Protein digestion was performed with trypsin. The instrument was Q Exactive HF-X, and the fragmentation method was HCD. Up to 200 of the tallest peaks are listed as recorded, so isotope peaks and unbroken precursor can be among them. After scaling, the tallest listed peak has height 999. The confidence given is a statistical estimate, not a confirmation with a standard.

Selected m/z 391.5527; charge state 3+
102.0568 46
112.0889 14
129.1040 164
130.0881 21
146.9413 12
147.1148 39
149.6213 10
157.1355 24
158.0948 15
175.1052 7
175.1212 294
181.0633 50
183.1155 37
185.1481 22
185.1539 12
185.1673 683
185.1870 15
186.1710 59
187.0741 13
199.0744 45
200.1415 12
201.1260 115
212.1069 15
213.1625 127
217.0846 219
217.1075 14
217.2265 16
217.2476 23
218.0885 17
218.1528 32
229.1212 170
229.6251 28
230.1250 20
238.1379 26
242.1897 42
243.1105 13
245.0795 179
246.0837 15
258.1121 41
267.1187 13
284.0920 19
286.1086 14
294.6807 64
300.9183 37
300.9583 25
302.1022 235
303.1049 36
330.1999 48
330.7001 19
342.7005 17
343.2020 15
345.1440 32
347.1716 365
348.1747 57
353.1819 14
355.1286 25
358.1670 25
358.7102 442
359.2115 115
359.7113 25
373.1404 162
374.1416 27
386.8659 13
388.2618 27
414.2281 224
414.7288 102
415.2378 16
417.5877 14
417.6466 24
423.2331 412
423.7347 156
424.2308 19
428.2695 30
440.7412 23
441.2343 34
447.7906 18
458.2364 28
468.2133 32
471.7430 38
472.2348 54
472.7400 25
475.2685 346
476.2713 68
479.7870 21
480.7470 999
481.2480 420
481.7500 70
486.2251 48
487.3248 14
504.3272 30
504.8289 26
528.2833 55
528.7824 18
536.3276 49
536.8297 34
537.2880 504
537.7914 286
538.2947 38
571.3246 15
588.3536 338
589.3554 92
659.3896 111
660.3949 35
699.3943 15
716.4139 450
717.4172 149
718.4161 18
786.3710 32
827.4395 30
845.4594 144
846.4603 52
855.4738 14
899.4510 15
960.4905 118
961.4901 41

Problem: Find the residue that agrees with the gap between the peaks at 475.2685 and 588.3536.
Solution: The spacing comes out at 113.0851. That corresponds to leucine or isoleucine (L/I), residue mass 113.0841.

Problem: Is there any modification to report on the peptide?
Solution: None to report.

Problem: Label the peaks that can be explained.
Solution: 175.1212: y1+ +R, 347.1716: y3+ +GD, 475.2685: y4+ +K, 238.1379: y4++, 588.3536: y5+ +L, 294.6807: y5++, 659.3896: y6+ +A, 330.1999: y6++, 716.4139: y7+ +G, 358.7102: y7++, 845.4594: y8+ +E, 423.2331: y8++, 960.4905: y9+ +D, 480.7470: y9++, 537.2880: y10++ +L, 213.1625: b2+ +VL, 158.0948: y1-NH3+, 571.3246: y5-NH3+, 699.3943: y7-NH3+, 414.2281: y8-H2O++, 471.7430: y9-H2O++, 472.2348: y9-NH3++, 528.2833: y10-H2O++, 185.1673: a2+, 187.0741: int EG, 201.1260: int LD-CO, 217.0846: int DE-CO, 229.1212: int LD, 242.1897: int LK, 245.0795: int DE, 258.1121: int EGA, 284.0920: int DEG-H2O, 302.1022: int DEG, 358.1670: int LDE, 373.1404: int DEGA, 102.0568: imm E, 112.0889: imm R-NH3, 186.1710: a2+ iso1, 230.1250: int LD iso1, 246.0837: int DE iso1, 303.1049: int DEG iso1, 330.7001: y6++ iso1, 348.1747: y3+ iso1, 359.2115: y7++ iso1, 359.7113: y7++ iso2, 374.1416: int DEGA iso1, 414.7288: y8-H2O++ iso1, 423.7347: y8++ iso1, 472.7400: y9-NH3++ iso1, 476.2713: y4+ iso1, 481.2480: y9++ iso1, 481.7500: y9++ iso2, 528.7824: y10-H2O++ iso1, 537.7914: y10++ iso1, 538.2947: y10++ iso2, 589.3554: y5+ iso1, 660.3949: y6+ iso1, 717.4172: y7+ iso1, 718.4161: y7+ iso2, 846.4603: y8+ iso1, 961.4901: y9+ iso1

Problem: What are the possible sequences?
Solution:
- VLDEGALKGDR | 99%

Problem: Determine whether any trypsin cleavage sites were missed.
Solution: The enzyme failed to cut after K8, giving a count of 1.

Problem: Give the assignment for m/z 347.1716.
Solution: m/z 347.1716 is identified as y3+, representing the last 3 residues (GDR), charge 1+.

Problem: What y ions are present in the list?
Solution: y1, y3, y4, y5, y6, y7, y8, y9 and y10.

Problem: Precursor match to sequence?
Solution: A theoretical m/z of 391.5472 puts the error at +14.1 ppm.